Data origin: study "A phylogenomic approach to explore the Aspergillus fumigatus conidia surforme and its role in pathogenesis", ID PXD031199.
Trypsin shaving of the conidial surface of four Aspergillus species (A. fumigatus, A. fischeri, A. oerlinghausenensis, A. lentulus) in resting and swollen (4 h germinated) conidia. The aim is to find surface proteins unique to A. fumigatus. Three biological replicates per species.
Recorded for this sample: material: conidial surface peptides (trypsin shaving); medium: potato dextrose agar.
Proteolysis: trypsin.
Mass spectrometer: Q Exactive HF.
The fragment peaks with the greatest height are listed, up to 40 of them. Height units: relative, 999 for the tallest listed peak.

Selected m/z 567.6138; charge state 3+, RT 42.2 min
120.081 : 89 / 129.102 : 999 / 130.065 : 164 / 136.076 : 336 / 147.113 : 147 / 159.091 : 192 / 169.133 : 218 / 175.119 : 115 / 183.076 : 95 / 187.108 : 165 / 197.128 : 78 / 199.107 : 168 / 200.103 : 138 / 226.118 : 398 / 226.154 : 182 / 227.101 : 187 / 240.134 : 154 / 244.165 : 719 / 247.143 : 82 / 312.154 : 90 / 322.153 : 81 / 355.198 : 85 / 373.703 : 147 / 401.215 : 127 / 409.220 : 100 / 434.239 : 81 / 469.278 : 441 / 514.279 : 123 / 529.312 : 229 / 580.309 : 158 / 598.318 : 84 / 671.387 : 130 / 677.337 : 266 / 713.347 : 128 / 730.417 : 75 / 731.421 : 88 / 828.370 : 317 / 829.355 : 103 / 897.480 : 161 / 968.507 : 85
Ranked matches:
1. AQKWYPVDDEPQPK	confident, 99%
Modifications: none
Error: -0.6 ppm
Explained intensity: 72%
Bond coverage: 9 of 13
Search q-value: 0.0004
Observed mass: 1699.820 Da
Peaks accounted for:
120.081 : 89 "?" / 129.102 : 999 "y1-H2O" / 130.065 : 164 "?" / 136.076 : 336 "immonium Y" / 147.113 : 147 "y1" / 159.091 : 192 "immonium W" / 169.133 : 218 "int. PV-CO" / 175.119 : 115 "?" / 183.076 : 95 "b2-NH3" / 187.108 : 165 "?" / 197.128 : 78 "int. PV" / 199.107 : 168 "int. EP-CO" / 200.103 : 138 "b2" / 226.118 : 398 "int. PQ" / 226.154 : 182 "y2-H2O" / 227.101 : 187 "int. EP" / 240.134 : 154 "?" / 244.165 : 719 "y2" / 247.143 : 82 "?" / 312.154 : 90 "int. PVD" / 322.153 : 81 "?" / 355.198 : 85 "y3-NH3" / 373.703 : 147 "?" / 401.215 : 127 "?" / 409.220 : 100 "?" / 434.239 : 81 "?" / 469.278 : 441 "y4" / 514.279 : 123 "b4" / 529.312 : 229 "?" / 580.309 : 158 "y5-H2O" / 598.318 : 84 "y5" / 671.387 : 130 "?" / 677.337 : 266 "b5" / 713.347 : 128 "y6" / 730.417 : 75 "?" / 731.421 : 88 "?" / 828.370 : 317 "y7" / 829.355 : 103 "?" / 897.480 : 161 "?" / 968.507 : 85 "?"